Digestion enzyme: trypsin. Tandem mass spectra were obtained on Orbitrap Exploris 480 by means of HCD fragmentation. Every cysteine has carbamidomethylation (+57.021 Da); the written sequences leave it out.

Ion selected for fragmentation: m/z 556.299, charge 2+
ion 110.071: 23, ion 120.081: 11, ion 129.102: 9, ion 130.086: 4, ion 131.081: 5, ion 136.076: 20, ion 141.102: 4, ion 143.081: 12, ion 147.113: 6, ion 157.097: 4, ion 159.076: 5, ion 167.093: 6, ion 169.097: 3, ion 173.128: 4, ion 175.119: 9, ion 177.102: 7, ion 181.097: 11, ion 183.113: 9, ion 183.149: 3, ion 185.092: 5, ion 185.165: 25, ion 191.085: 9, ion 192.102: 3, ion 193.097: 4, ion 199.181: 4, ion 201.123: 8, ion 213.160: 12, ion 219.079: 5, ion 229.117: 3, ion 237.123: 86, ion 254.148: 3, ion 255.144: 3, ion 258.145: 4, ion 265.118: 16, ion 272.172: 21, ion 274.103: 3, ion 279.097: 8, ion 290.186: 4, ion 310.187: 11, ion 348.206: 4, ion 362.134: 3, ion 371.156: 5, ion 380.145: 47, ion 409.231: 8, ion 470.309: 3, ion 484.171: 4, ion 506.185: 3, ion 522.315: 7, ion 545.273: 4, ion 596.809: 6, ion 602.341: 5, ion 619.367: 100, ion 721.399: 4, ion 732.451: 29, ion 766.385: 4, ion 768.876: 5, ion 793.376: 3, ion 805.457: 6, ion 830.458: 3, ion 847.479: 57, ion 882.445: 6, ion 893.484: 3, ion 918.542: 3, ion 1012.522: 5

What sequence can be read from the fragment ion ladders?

The precursor ion (m/z 556.299, charge 2+) has a neutral mass of 1110.583 Da.

y ions: C-terminus first, starting mass water plus a proton (19.018):
y1 175.119: +156.101 = R
y2 272.172: +97.053 = P
y3 409.231: +137.059 = H
y4 522.315: +113.084 = L/I
y5 619.367: +97.052 = P
y6 732.451: +113.084 = L/I
y7 847.479: +115.028 = D
The whole peptide (MH+) lies 264.11 above the last y ion, matching maybe T + Y; order not shown

Starting from a proton (1.007), the b series reads from the N-terminus:
b2 265.118: +264.111 = maybe T + Y; order not shown
b3 380.145: +115.027 = D

That gives [264.111 Da]DLPLHPR; these steps do not settle the rest. Any L could be I.

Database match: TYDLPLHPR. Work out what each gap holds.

TY weighs 264.111, for the gap of 264.111.
Whole peptide: calculated 1110.582 Da, measured 1110.583.

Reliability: 0.99
Explained peaks: 619.367 is y5, 237.123 is a2, 847.479 is y7, 380.145 is b3, 732.451 is y6, 110.071 is Imm-H, 272.172 is y2, 136.076 is Imm-Y, 265.118 is b2, 310.187 is y5^2, 175.119 is y1, 201.123 is internal DL-28, 409.231 is y3, 279.097 is internal YD, 522.315 is y4, 602.341 is y5-17, 348.206 is internal PLH, 362.134 is b3-18, 255.144 is y2-17, 830.458 is y7-17, 229.117 is internal DL